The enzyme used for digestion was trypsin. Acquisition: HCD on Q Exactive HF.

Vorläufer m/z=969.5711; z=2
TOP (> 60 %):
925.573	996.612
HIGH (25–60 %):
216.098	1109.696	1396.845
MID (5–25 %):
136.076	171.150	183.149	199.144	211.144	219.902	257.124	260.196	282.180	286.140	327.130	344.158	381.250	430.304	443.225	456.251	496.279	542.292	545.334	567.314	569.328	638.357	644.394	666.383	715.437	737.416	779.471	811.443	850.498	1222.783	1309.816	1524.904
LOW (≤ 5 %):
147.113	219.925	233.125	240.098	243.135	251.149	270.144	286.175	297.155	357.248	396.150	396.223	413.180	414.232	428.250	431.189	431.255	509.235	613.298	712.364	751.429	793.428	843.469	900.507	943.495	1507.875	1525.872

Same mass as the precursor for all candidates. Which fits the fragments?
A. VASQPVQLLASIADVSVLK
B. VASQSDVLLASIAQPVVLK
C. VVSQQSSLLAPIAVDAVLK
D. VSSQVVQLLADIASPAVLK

Candidate C: VVSQQSSLLAPIAVDAVLK.

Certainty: secure
Peak identities:
- 147.11: y1
- 171.15: a2
- 183.15: internal-PI-CO
- 199.14: b2
- 211.14: internal-PI
- 216.10: internal-SQ
- 257.12: internal-QQ
- 260.20: y2
- 282.18: internal-LAP
- 286.14: internal-AVD
- 286.18: b3
- 344.16: internal-SQQ
- 381.25: internal-PIAV
- 396.22: b4-H2O
- 414.23: b4
- 430.30: y4
- 431.19: internal-SQQS
- 443.23: internal-VSQQ
- 496.28: internal-PIAVD
- 542.29: b5
- 545.33: y5
- 567.31: internal-PIAVDA
- 644.39: y6
- 715.44: y7
- 925.57: y9
- 996.61: y10
- 1109.70: y11
- 1222.78: y12
- 1309.82: y13
- 1396.85: y14
- 1507.88: y15-NH3
- 1524.90: y15